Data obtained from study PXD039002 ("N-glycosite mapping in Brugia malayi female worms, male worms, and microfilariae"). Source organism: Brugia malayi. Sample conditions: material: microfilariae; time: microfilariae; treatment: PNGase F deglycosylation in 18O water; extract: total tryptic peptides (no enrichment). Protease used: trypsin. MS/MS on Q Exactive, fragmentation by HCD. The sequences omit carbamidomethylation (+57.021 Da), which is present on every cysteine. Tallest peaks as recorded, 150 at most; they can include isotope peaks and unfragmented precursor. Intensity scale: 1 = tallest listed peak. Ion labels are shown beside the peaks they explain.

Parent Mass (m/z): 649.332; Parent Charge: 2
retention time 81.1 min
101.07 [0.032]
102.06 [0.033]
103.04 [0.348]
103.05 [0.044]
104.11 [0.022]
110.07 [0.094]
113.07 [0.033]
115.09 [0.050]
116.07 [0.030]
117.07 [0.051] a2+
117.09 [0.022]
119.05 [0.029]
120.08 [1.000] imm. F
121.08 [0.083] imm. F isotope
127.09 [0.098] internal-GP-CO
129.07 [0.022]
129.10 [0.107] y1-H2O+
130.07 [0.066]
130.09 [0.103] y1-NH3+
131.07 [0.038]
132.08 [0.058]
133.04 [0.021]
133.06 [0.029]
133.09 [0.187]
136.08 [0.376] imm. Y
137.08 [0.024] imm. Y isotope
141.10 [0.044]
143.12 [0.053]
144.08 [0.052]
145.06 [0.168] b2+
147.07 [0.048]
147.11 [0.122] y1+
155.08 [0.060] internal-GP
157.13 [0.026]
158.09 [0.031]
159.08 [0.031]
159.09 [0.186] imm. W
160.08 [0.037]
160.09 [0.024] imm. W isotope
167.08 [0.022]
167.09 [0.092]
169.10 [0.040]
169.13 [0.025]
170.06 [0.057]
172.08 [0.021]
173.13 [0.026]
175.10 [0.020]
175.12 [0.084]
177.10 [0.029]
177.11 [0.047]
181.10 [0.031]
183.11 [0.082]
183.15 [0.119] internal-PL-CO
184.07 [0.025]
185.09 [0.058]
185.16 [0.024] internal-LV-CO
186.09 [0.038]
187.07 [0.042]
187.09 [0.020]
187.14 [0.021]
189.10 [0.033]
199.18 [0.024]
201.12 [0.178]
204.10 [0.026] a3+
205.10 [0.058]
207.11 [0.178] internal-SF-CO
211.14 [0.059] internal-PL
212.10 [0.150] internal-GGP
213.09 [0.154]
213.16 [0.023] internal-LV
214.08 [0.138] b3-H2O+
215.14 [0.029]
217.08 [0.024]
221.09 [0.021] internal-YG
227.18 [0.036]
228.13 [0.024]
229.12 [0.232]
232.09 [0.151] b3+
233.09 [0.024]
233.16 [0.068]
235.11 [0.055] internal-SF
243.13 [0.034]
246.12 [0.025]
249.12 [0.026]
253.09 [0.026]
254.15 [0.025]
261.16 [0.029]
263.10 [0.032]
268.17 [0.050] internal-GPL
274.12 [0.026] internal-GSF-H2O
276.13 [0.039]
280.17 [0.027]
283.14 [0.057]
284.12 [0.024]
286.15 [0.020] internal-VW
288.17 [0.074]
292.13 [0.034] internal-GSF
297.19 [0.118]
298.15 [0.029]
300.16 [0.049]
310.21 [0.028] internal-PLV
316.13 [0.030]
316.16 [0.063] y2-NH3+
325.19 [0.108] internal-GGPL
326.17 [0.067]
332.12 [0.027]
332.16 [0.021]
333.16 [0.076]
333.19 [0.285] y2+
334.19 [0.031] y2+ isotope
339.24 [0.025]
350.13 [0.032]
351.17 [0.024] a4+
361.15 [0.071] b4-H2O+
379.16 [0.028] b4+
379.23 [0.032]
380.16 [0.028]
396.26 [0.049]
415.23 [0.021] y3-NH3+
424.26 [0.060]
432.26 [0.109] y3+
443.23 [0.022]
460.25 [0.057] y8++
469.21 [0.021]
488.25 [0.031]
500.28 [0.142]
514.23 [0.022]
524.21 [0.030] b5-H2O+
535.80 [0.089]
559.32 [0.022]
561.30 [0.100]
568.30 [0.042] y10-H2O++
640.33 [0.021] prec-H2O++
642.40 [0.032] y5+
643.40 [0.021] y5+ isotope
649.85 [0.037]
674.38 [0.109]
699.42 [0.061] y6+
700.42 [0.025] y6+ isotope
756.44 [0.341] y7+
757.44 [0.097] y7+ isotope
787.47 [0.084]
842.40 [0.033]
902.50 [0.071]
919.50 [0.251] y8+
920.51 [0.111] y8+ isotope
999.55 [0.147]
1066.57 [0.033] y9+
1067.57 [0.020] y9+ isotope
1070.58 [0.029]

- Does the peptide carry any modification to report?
  No.

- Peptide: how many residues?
  It contains 12 residues.

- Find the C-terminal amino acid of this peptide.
  Lysine [K].

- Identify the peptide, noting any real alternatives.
  SGSFYGGPLVWK
Chance of being right: 0.99